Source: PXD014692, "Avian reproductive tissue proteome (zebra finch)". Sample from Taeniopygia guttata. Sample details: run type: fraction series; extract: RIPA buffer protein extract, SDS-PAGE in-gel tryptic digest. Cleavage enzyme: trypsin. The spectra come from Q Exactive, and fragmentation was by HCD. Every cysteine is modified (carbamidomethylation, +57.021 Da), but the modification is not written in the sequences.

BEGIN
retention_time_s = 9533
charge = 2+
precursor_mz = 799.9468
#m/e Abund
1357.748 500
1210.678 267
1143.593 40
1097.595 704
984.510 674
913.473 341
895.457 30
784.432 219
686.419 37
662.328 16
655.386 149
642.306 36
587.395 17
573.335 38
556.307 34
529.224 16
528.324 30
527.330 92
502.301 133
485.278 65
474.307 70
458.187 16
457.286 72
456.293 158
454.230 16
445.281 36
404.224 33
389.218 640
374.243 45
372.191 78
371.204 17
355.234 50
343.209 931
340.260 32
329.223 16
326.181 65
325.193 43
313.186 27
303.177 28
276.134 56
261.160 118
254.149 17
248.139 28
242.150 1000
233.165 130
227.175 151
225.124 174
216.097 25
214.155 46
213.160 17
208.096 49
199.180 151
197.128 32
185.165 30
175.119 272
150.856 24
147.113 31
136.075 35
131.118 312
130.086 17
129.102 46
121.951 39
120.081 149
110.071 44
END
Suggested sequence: LQFILAEEQAIPAR
ID confidence: confident, 99%
Runners-up: none
Bonds covered: 11 of 13
Measured neutral mass: 1597.879 Da
Order taken from the database: L1-Q2, P12-A13
Interpreted peaks:
* 120.081 = immonium F
* 175.119 = y1
* 199.180 = internal-IL-CO
* 214.155 = a2
* 225.124 = b2-NH3
* 227.175 = internal-IL
* 233.165 = internal-FI-CO
* 242.150 = b2
* 248.139 = internal-QF-CO
* 261.160 = internal-FI
* 276.134 = internal-QF
* 313.186 = internal-QAI
* 326.181 = y3-NH3
* 343.209 = y3
* 371.204 = b3-H2O
* 372.191 = b3-NH3
* 374.243 = internal-FIL
* 389.218 = b3
* 445.281 = internal-FILA
* 456.293 = y4
* 458.187 = internal-AEEQ
* 474.307 = a4
* 485.278 = b4-NH3
* 502.301 = b4
* 527.330 = y5
* 655.386 = y6
* 686.419 = b6
* 784.432 = y7
* 895.457 = y8-H2O
* 913.473 = y8
* 984.510 = y9
* 1097.595 = y10
* 1210.678 = y11
* 1357.748 = y12